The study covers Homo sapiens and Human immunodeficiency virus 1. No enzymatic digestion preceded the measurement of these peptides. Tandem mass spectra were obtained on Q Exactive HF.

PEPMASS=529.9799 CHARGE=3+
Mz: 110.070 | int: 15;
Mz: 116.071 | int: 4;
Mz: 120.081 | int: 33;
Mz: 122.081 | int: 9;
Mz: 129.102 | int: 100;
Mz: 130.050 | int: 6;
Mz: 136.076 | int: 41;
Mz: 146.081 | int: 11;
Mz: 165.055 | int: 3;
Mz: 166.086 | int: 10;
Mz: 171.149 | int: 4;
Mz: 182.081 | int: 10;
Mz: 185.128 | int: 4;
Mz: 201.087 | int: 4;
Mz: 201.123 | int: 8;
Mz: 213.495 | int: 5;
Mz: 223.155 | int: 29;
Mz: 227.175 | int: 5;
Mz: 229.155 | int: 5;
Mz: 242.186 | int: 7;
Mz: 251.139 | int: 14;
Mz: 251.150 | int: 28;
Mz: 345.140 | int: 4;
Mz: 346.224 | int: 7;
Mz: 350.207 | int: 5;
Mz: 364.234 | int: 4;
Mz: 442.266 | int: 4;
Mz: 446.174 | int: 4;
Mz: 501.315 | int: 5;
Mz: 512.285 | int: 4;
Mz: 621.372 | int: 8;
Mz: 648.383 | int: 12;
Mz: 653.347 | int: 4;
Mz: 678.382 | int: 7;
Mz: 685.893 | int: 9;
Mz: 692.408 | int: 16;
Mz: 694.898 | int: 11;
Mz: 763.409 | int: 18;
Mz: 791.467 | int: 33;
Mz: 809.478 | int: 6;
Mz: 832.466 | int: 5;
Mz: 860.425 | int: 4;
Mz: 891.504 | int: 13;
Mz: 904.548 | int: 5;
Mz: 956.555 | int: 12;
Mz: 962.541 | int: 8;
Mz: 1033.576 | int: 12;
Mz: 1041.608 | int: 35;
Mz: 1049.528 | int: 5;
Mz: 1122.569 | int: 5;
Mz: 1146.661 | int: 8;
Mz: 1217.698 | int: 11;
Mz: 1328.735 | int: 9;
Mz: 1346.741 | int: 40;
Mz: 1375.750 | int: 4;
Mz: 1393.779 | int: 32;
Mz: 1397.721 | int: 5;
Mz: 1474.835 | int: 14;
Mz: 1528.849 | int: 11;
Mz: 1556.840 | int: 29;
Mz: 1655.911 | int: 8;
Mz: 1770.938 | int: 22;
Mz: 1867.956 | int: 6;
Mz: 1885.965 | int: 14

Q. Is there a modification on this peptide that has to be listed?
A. No, none to report.

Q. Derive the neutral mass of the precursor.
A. From (m/z − 1.00728) × 3 we get 1586.918 Da.

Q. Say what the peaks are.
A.
501.32: y4
648.38: y5
763.41: y6
891.50: y7
962.54: y8
1033.58: y9
1146.66: y10
1217.70: y11
1346.74: y12
1474.84: y13
242.19: b2
442.27: b4
1328.74: y12-H2O
120.08: immonium F

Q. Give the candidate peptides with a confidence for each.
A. LKEALAAKDFVNLR
Confidence: very high

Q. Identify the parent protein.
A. Leucine-rich repeat-containing G-protein coupled receptor 4 (LGR4, Q9BXB1, Homo sapiens), residues 447 to 460.